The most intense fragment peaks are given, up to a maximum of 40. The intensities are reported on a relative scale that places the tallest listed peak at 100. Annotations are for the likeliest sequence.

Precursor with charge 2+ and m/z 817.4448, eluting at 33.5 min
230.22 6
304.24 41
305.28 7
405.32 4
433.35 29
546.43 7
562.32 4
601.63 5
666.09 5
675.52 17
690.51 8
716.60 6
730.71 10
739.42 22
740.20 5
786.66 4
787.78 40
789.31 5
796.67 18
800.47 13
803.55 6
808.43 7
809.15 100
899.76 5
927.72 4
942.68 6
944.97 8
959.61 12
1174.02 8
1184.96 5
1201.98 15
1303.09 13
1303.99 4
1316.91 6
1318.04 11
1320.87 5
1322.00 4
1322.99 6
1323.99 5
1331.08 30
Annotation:
304.24  y2
1331.08  b8
433.35  y3 or b1
675.52  b3
1201.98  b7 or y9
959.61  y7
730.71  b9(2+)
690.51  y5
546.43  b2
942.68  y7-NH3
666.09  b8(2+)
927.72  b5-NH3
405.32  a1
562.32  y4
ID: (+304.21)-QLELRQEEER [0.99]
Modifications: a TMTpro tag on the N-terminus
Chemical formula: C62[13C]7H117N19[15N]2O24
Precursor mass error: -0.3 ppm
Matched intensity: 37%
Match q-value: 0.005
Precursor neutral mass: 1632.875 Da
Order not fixed by the main ion series: Q1-L2, L4-R5

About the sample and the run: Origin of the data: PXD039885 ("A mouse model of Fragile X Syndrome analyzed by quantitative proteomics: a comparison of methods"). Taxonomy: Mus musculus. Conditions of this sample: material: cerebellum; tmt mix: wild type and Fmr1 knockout. Digest: trypsin. Measured on Orbitrap Eclipse (HCD). The fragment scans are low resolution (about ±0.5 m/z).